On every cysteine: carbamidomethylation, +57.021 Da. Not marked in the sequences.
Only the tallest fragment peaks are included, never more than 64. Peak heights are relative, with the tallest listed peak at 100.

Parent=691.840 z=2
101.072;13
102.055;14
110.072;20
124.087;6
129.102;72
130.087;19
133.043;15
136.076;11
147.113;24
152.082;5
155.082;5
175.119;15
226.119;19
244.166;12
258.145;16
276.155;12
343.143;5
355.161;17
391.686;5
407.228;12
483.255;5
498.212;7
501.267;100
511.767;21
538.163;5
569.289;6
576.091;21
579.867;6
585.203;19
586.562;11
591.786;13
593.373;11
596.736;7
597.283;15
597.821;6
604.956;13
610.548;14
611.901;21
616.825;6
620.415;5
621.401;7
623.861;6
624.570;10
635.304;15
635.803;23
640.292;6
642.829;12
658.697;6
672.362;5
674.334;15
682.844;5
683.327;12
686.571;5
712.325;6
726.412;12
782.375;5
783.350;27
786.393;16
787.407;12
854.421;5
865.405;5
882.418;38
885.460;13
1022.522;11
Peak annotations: y1+ +K at 147.113, y2+ +E at 276.155, y4+ +PQ at 501.267, y7+ +DAV at 786.393, y8+ +V at 885.460, y9+ +H at 1022.522, y9++ at 511.767, y10++ +C at 591.786, y11++ +S at 635.304, b4+ at 498.212, b5+ +V at 597.283, b7+ +DA at 783.350, b8+ +V at 882.418, y1-H2O+ at 129.102, y1-NH3+ at 130.087, y2-H2O+ at 258.145, y4-H2O+ at 483.255, b3-H2O+ at 343.143, a5+ at 569.289, a8+ at 854.421, prec-H2O++ at 682.844, prec-NH3++ at 683.327, int. PQ at 226.119, int. PQE at 355.161, immonium Q at 101.072, immonium E at 102.055, immonium H at 110.072, immonium C(cam) at 133.043, y11++ iso1 at 635.803
Sequences that fit:
#1 LSCHVDAVPQEK [very high, 99%]
Formula: C58H95N17O20S; Explained intensity: 64%; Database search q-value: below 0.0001; Precursor neutral mass: 1381.665 Da; Residues whose order the peaks leave open: D6-A7, P9-Q10

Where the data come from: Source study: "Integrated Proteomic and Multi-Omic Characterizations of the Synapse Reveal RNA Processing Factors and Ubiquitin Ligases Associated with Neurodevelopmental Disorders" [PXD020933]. The study covers Homo sapiens and Mus musculus. Peptides were produced with trypsin as the protease. Acquired on Q Exactive with HCD.